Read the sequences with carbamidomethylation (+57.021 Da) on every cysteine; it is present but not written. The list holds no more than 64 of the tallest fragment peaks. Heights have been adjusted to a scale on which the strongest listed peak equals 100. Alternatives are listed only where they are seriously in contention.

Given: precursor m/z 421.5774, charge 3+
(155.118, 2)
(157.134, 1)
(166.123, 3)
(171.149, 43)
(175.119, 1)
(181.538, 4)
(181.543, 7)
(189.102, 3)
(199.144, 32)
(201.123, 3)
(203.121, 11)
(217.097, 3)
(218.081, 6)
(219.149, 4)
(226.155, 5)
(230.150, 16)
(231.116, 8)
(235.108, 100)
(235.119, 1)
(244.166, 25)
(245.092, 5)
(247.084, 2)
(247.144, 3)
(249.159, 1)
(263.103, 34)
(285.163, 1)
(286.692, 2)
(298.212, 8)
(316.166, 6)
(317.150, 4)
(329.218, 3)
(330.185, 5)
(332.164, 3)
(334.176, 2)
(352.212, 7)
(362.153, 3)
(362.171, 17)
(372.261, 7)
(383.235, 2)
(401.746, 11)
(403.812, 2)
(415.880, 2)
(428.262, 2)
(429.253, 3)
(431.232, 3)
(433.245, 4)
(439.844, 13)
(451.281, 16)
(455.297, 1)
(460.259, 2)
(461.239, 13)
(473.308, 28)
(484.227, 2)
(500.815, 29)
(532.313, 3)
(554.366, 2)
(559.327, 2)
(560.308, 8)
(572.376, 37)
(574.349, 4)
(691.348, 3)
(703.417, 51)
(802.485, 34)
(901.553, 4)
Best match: N[+0.9840]FVVVMVTKPK [very strong]
Monoisotopic mass: 1261.7104 Da | Mass error: -0.0 ppm | Intensity explained: 89% | Cleavages seen: 9 of 10 | Protein match: UV excision repair protein RAD23 homolog B (RAD23B, P54727)
Fragment ions:
ion	m/z
int. VV-CO	171.149
int. VV	199.144
int. VT	201.123
int. VM-CO	203.121
int. FV-CO	219.149
y2-H2O	226.155
int. TK	230.150
int. VM	231.116
a2	235.108
y2	244.166
b2-H2O	245.092
int. FV	247.144
b2	263.103
y5++	286.692
int. VVV	298.212
int. VTK	329.218
int. VVM	330.185
int. MVT	332.164
a3	334.176
y6++	352.212
b3	362.171
y3	372.261
y10+++	383.235
y7++	401.746
int. VVVM	429.253
int. VMVT	431.232
a4	433.245
y8++	451.281
y4-H2O	455.297
int. MVTK	460.259
b4	461.239
y4	473.308
y9++	500.815
a5	532.313
y5-H2O	554.366
b5	560.308
y5	572.376
y10++	574.349
b6	691.348
y6	703.417
y7	802.485
y8	901.553

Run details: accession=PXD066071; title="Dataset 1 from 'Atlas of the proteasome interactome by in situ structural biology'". Biological source: Homo sapiens. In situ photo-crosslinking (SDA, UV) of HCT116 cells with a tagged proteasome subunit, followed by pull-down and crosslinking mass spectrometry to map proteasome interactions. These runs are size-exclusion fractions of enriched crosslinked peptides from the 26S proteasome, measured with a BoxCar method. Digestion enzyme: trypsin. The peptides were measured on Orbitrap Eclipse.